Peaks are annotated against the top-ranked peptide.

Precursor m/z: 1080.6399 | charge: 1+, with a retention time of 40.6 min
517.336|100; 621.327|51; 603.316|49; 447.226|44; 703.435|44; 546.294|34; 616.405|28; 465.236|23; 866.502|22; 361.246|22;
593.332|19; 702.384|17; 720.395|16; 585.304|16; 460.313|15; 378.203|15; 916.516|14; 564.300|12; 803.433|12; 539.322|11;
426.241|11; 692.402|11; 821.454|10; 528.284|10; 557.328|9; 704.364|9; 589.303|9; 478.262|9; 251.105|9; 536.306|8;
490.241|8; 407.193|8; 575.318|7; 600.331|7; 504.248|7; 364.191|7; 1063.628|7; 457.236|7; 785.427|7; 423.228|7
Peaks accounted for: 517.34 is y4+, 616.41 is y5+ +V, 251.11 is b2+ +YS, 364.19 is b3+ +I, 465.24 is b4+ +T, 564.30 is b5+ +V, 692.40 is b6+ +K, 821.45 is b7+ +E, 447.23 is b4-H2O+, 546.29 is b5-H2O+, 803.43 is b7-H2O+, 916.52 is b8-H2O+, 536.31 is a5+, 1063.63 is precursor-NH3+
Putative IDs:
#1 YSITVKELK (prob. 99%)
Modifications: none
Calculated mass: 1079.6227 Da
Bond coverage: 6 of 8
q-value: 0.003
From protein: Neurobeachin (NBEA, Q8NFP9)

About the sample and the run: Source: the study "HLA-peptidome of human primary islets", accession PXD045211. The sample was obtained from Homo sapiens. Sample details: material: pancreatic islets; clinical group: non-diabetic donor; treatment: none (untreated); extract: HLA class I-bound peptides (W6/32 immunoprecipitation). Protease treatment was omitted before the peptides were measured. Instrument used: timsTOF SCP.